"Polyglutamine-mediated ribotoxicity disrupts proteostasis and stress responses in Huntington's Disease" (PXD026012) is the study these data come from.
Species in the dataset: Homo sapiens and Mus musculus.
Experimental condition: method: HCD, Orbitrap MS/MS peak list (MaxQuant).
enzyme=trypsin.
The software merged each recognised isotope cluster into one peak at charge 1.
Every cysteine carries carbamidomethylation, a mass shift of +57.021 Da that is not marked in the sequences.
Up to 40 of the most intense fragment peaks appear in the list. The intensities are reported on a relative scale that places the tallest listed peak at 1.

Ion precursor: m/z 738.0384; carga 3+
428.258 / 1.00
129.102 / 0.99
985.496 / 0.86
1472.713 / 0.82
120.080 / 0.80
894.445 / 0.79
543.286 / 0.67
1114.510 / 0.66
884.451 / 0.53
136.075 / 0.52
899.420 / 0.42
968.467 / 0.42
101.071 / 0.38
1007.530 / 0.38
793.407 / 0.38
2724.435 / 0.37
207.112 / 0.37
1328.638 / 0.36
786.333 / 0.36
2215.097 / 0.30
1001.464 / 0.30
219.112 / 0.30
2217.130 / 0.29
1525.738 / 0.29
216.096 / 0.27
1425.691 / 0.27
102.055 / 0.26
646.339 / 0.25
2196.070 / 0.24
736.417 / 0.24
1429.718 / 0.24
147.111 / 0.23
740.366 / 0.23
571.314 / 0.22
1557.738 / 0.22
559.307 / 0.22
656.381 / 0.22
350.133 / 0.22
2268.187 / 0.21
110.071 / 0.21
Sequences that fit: none found
Observed mass: 2211.093 Da